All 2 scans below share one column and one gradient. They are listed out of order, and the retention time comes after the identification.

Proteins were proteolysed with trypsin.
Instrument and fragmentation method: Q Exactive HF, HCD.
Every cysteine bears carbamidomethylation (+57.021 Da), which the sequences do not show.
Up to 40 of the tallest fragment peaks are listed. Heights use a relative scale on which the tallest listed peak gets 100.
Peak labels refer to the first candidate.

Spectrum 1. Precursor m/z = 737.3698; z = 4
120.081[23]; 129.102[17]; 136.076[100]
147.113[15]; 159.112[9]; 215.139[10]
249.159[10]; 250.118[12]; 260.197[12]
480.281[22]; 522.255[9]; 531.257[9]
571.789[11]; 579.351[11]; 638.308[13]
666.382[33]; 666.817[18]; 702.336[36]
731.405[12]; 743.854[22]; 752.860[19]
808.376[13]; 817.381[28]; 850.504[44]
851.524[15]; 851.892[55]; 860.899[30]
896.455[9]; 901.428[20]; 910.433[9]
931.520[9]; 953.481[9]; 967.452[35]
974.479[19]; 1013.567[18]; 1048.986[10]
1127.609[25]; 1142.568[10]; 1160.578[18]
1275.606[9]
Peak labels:
* 147.113 = y1
* 260.197 = y2
* 480.281 = y4
* 579.351 = y5
* 666.382 = y6
* 850.504 = y8
* 1013.567 = y9
* 1127.609 = y10
* 974.479 = b9
* 531.257 = b10^2+
* 1160.578 = b11
* 1275.606 = b12
* 638.308 = b12^2+
* 666.817 = b13^2+
* 702.336 = b14^2+
* 752.860 = b15^2+
* 817.381 = b16^2+
* 860.899 = b17^2+
* 910.433 = b18^2+
* 967.452 = b19^2+
* 1048.986 = b20^2+
* 129.102 = y1-H2O
* 522.255 = b10-H2O^2+
* 1142.568 = b11-H2O
* 571.789 = b11-H2O^2+
* 743.854 = b15-H2O^2+
* 808.376 = b16-H2O^2+
* 851.892 = b17-H2O^2+
* 901.428 = b18-H2O^2+
* 136.076 = Imm-Y
Best match: TGSLQHHNVSVN(deam)GATESVNYLASVGYLK
Match probability: 99%
Elution time: 38.5 minutes

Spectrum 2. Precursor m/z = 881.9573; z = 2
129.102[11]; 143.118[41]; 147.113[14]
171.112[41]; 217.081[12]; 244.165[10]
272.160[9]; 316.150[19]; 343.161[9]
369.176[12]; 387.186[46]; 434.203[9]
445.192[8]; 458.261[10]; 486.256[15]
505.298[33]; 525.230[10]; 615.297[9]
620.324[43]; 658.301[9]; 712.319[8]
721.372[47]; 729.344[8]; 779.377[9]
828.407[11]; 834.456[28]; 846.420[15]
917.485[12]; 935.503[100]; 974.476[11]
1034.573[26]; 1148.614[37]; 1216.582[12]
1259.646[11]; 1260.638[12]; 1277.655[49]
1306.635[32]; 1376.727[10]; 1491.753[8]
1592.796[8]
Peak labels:
* 147.113 = y1
* 505.298 = y5
* 620.324 = y6
* 721.372 = y7
* 834.456 = y8
* 935.503 = y9
* 1034.573 = y10
* 1148.614 = y11
* 1277.655 = y12
* 1376.727 = y13
* 1491.753 = y14
* 1592.796 = y15
* 171.112 = b2
* 272.160 = b3
* 387.186 = b4
* 486.256 = b5
* 615.297 = b6
* 729.344 = b7
* 828.407 = b8
* 129.102 = y1-H2O
* 917.485 = y9-H2O
* 1259.646 = y12-H2O
* 1260.638 = y12-NH3
* 369.176 = b4-H2O
* 712.319 = b7-NH3
* 143.118 = a2
* 244.165 = a3
* 458.261 = a5
* 217.081 = int. TD
* 316.150 = int. VTD
* 343.161 = int. VEN
* 445.192 = int. TDVE
Best match: AVTDVENVTLTN(deam)GTTVK
Match probability: 99%
Elution time: 32.5 minutes